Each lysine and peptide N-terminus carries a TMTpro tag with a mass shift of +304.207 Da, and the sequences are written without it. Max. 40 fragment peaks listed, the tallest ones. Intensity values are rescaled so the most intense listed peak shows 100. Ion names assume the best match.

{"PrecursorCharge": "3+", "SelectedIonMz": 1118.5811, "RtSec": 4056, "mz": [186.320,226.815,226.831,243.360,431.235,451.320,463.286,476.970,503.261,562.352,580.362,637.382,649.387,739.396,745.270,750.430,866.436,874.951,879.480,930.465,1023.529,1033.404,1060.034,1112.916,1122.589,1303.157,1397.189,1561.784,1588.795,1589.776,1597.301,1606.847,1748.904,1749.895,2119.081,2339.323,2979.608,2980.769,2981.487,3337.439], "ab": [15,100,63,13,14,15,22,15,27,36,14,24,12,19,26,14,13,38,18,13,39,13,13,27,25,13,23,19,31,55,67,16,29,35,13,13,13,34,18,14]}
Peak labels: 451.320 (y1) | 580.362 (y2) | 637.382 (y3) | 1748.904 (y12) | 874.951 (y12^2+) | 2119.081 (y15) | 1060.034 (y15^2+) | 463.286 (b2) | 562.352 (b3) | 649.387 (b4) | 750.430 (b5) | 879.480 (b6) | 1023.529 (b8) | 1122.589 (b9) | 866.436 (y12-NH3^2+) | 930.465 (y13-NH3^2+) | 1588.795 (b13-NH3) | 1112.916 (parent-NH3^3+) | 1749.895 (y12 13C)
ID: GTVSTESGVLNQQPYGFNTRFEGEK (99%)
Modified residues: only the fixed ones | Chemical formula: C135[13C]14H231N35[15N]4O48 | Theoretical neutral mass: 3352.7185 Da | Precursor mass error: +0.9 ppm | Share of listed intensity explained: 42% | Bonds covered: 12 of 24 | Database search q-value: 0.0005 | Neutral mass: 3352.721 Da | Order not fixed by the main ion series: G1-T2, S7-G8, N11-Q13, P14-E22

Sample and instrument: Proteolysis was carried out with trypsin. The spectra were recorded on Orbitrap Fusion Lumos.